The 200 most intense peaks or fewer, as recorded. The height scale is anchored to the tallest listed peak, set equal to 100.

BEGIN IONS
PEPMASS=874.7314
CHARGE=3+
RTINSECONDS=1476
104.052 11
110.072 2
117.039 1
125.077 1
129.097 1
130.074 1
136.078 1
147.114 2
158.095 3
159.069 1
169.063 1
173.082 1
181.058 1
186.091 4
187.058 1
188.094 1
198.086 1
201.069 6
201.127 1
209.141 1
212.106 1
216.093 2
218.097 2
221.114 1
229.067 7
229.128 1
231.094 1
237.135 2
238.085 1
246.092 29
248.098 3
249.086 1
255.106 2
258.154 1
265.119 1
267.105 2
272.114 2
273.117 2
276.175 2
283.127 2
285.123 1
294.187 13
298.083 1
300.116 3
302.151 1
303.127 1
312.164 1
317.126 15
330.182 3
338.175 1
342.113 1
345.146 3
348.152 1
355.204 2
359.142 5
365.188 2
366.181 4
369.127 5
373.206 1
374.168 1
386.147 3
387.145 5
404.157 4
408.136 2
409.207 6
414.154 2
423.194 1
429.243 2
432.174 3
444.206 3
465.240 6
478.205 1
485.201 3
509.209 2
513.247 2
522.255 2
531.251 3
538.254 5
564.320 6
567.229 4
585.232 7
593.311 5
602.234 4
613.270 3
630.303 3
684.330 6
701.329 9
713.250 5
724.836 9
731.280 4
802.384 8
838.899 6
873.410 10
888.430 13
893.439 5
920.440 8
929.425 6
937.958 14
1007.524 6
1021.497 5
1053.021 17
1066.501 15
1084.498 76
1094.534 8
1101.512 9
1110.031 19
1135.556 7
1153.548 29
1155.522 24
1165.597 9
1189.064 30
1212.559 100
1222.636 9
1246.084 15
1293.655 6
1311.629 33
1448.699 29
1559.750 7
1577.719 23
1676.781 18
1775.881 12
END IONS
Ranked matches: no peptide assigned
Observed mass: 2621.172 Da

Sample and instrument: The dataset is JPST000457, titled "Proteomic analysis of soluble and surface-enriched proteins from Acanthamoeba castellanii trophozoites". Conditions of this sample: organism: Acanthamoeba castellanii; material: trophozoite cells; method: SDS-PAGE gel bands, nanoESI LC-MS/MS. The peptides result from digestion with trypsin.